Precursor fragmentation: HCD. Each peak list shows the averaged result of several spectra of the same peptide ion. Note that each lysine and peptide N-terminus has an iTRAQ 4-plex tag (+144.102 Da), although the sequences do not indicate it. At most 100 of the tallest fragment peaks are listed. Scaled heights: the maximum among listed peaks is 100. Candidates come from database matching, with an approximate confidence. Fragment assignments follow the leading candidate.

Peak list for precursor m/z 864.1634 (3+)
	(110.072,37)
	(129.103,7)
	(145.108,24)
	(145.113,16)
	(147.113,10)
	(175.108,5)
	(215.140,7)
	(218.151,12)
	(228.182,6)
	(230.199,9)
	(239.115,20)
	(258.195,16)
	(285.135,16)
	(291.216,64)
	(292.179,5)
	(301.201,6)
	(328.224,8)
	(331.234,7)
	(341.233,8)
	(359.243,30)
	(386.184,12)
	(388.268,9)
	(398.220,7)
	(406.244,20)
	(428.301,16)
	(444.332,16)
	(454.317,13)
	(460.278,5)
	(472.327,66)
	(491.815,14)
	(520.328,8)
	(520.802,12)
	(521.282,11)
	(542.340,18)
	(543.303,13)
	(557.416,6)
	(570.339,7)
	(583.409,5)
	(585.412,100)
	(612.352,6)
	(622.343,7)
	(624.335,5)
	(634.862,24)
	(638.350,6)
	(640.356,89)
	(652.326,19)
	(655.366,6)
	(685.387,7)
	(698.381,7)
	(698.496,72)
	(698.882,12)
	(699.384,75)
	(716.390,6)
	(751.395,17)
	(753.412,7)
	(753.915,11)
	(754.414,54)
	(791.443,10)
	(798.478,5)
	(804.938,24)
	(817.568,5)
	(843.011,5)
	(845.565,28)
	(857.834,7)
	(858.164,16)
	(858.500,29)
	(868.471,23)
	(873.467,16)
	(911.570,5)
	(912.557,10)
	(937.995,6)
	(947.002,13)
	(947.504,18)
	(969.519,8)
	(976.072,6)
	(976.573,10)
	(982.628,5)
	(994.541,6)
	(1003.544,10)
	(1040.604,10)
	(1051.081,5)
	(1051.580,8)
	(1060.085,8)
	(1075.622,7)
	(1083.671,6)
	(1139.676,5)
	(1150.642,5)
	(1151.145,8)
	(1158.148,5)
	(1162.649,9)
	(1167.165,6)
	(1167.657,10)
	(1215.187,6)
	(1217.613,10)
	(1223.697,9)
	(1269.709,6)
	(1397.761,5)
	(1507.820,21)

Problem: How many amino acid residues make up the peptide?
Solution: Residues: 18.

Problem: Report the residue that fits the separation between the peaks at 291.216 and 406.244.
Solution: Gap: 115.028 | Match: aspartate (D) | Residue mass: 115.027

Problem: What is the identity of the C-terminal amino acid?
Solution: The residue is lysine (K).

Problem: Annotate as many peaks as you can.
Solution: imm H (110.072), tag ion (145.108), internal-TI (215.140), a1 (230.199), internal-HT (239.115), b1 (258.195), internal-FH (285.135), y1 (291.216), internal-TIL (328.224), b2-H2O (341.233), b2 (359.243), internal-FHT (386.184), internal-LFH (398.220), y2 (406.244), a3 (444.332), b3-H2O (454.317), b3 (472.327), b7++ (491.815), b8++ (542.340), y3 (543.303), a4 (557.416), b4 (585.412), y4-H2O (622.343), y4 (640.356), y8++ (655.366), b5 (698.496), y10++ (754.414), y11++ (804.938), a6 (817.568), b6 (845.565), precursor-H2O+++ (858.164), precursor-H2O+++ isotope (858.500), internal-PTFSYK (868.471), y12++ (873.467), y5 (912.557), y13-H2O++ (937.995), y13++ (947.002), y13++ isotope (947.504), b14++ (976.072), b14++ isotope (976.573), b7 (982.628), y14-H2O++ (994.541), y14++ (1003.544), y15-H2O++ (1051.081), y15-NH3++ (1051.580), y15++ (1060.085), y6 (1075.622), b8 (1083.671), b17++ (1150.642), b17++ isotope (1151.145), y17-H2O++ (1158.148), y7 (1162.649), y10 (1507.820)

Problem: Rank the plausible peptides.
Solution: ITILLFHTPTFSYKPHDK (99%)

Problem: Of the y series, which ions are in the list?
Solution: y1, y2, y3, y4, y5, y6, y7, y8, y10, y11, y12, y13, y14 and y15.

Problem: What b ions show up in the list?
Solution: b1, b2, b3, b4, b5, b6, b7, b8, b14 and b17.